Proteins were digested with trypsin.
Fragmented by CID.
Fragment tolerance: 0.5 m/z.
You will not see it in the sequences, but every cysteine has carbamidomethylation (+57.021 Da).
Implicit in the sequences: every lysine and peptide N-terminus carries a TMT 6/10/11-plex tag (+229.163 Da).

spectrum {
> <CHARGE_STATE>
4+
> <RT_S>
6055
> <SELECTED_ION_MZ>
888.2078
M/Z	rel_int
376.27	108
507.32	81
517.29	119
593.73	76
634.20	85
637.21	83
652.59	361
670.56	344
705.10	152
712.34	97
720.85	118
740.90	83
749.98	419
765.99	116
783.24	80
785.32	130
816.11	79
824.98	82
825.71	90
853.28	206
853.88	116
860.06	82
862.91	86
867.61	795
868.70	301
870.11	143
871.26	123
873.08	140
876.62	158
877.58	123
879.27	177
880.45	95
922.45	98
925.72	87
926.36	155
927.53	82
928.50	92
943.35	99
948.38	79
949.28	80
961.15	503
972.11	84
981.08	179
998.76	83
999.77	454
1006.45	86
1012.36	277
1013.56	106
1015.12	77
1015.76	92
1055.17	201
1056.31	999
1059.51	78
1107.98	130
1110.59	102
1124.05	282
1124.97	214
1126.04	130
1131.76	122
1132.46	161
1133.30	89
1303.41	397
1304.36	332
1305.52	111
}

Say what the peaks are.
  376.27 y1
  507.32 y2
  670.56 y3
  785.32 y4
  948.38 y5
  1303.41 y8
  720.85 y9++
  879.27 y17+++
  517.29 b3
  765.99 b10++
  925.72 b13++
  1124.05 b16++
  749.98 b16+++
  961.15 b21+++
  1015.12 b22+++
  1059.51 y6-H2O
  1304.36 y8 iso1

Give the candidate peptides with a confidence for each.
1) DGDLIATKEEFTAFLHPEEYDYMK: 0.99

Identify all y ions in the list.
y1, y2, y3, y4, y5, y8, y9 and y17.

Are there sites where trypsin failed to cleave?
Missed cleavages: 1; C-terminal to K8.